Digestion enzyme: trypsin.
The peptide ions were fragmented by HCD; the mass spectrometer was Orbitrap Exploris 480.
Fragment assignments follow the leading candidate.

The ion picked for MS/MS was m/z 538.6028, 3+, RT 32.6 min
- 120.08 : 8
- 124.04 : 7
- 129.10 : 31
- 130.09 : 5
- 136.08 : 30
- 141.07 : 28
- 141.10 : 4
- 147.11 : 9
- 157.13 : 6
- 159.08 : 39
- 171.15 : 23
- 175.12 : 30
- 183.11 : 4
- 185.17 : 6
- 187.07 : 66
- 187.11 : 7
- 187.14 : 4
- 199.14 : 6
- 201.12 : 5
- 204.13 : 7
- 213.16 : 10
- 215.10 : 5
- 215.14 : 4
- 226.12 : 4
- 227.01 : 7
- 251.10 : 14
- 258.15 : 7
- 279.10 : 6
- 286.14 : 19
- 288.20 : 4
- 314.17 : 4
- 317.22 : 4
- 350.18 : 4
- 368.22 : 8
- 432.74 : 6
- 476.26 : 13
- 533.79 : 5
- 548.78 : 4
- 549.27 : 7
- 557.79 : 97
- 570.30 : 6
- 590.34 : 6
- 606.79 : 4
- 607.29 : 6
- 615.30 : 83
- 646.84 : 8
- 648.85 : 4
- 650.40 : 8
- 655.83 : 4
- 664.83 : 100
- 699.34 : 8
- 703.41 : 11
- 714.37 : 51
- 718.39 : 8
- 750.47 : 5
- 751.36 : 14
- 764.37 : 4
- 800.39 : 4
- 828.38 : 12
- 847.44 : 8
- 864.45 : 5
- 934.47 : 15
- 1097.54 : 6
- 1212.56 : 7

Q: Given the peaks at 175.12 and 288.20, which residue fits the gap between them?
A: The gap is 113.08, which matches leucine or isoleucine (L/I), residue mass 113.08.

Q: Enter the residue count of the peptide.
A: It contains 13 residues.

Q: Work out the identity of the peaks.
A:
175.12  y1 +R
288.20  y2 +I
368.22  y5++ +QYR
432.74  y6++ +E
476.26  y7++ +S
557.79  y8++ +Y
615.30  y9++ +D
664.83  y10++ +V
714.37  y11++ +V
187.07  b2 +GE
286.14  b3 +V
590.34  y4-NH3
718.39  y5-NH3
847.44  y6-NH3
934.47  y7-NH3
1097.54  y8-NH3
548.78  y8-H2O++
549.27  y8-NH3++
1212.56  y9-NH3
606.79  y9-NH3++
655.83  y10-H2O++
159.08  a2
258.15  a3
171.15  int VV-CO
187.11  int VD-CO
199.14  int VV
215.10  int VD
251.10  int YS
279.10  int DY
314.17  int VVD
136.08  Imm-Y
607.29  y9-NH3++ 13C

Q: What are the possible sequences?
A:
1) GEVVDYSEQYRIR: firm, 99%

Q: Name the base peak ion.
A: m/z 664.83 is due to y10++, that is, the last 10 residues (VDYSEQYRIR), charge 2+.

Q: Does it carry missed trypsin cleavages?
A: Missed after R11; count 1.

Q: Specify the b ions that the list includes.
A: b2 and b3.

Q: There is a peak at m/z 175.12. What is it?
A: You are looking at y1 at m/z 175.12, which corresponds to the last residue (R), charge 1+.